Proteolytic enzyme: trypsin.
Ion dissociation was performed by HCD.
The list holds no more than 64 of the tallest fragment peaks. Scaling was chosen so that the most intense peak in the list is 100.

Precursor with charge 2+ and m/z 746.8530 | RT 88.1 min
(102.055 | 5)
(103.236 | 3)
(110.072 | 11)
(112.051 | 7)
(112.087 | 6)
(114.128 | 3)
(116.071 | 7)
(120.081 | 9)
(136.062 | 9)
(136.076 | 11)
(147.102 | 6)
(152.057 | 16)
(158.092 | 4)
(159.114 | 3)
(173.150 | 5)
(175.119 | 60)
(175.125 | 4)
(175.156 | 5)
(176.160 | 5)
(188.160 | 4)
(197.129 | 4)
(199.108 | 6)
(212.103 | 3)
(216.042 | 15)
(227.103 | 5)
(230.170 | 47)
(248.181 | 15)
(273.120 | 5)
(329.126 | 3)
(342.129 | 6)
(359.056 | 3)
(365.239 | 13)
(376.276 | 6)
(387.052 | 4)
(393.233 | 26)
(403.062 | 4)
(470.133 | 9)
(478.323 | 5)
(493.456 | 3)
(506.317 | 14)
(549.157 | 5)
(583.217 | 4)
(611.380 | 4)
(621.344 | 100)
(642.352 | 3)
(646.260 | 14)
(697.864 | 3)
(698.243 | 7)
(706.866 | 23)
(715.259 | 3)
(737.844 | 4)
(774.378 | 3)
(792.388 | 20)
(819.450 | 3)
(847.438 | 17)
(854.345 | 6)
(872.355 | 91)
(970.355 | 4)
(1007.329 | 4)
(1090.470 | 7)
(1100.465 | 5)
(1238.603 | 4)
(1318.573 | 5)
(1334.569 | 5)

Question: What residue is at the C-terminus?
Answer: R = arginine.

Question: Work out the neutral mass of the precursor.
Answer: 1491.691 Da. Working: subtract the proton mass 1.00728 from the m/z, then multiply by 2.

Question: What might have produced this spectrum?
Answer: (tmt)-YLDPEY(ph)IDR (99%)

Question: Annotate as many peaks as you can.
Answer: {"102.055": "E immonium", "112.087": "R-NH3 immonium", "136.076": "Y immonium", "158.092": "y1-NH3+", "175.119": "y1+", "199.108": "internal PE-CO", "216.042": "Y(ph) immonium", "227.103": "internal PE", "230.170": "whole tag", "273.120": "y2-NH3+", "342.129": "internal DPE", "365.239": "a1+", "393.233": "b1+", "470.133": "internal PEY(ph)", "478.323": "a2+", "506.317": "b2+", "583.217": "internal PEY(ph)I", "621.344": "b3+", "646.260": "y4+", "697.864": "precursor-H3PO4++", "698.243": "internal PEY(ph)ID", "737.844": "precursor-H2O++", "819.450": "a5+", "847.438": "b5+", "854.345": "y6-H2O+", "872.355": "y6+", "970.355": "y7-NH3+", "1090.470": "b6+", "1100.465": "y8+", "1318.573": "b8+"}

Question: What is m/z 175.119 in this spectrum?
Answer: At m/z 175.119 the ion is y1+, which denotes the last residue (R), charge 1+.

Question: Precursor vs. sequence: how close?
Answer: m/z calculated: 746.8498. Resulting error: +4.3 ppm.